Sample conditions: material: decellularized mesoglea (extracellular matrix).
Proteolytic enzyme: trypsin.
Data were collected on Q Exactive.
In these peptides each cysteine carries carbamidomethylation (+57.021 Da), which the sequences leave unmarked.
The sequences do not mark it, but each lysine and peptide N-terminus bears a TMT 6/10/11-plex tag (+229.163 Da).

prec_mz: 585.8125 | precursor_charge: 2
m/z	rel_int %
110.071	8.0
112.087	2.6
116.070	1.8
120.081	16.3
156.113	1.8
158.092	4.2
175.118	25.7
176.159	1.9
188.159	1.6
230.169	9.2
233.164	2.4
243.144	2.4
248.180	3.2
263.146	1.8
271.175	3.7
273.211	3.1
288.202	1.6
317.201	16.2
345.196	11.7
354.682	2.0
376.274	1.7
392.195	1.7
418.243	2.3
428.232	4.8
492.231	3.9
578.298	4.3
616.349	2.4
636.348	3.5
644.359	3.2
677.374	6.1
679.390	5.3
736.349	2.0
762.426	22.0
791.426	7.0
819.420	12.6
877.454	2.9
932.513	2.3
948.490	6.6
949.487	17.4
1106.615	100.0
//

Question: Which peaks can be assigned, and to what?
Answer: y1 (175.118), y6-CH4SO (762.426), Imm-F (120.081), a1 (317.201), b5-CH4SO (819.420), b1 (345.196), tag ion (230.169), y5 (679.390), b2-CH4SO (428.232), y1-NH3 (158.092), b2 (492.231), y2-NH3 (271.175), Imm-R-NH3 (112.087), y3-NH3 (418.243), b4 (736.349), int PFF (392.195), y2 (288.202)

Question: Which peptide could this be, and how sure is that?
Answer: DM[+15.9949]PFFIR (almost certain)

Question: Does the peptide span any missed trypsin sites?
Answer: No missed sites.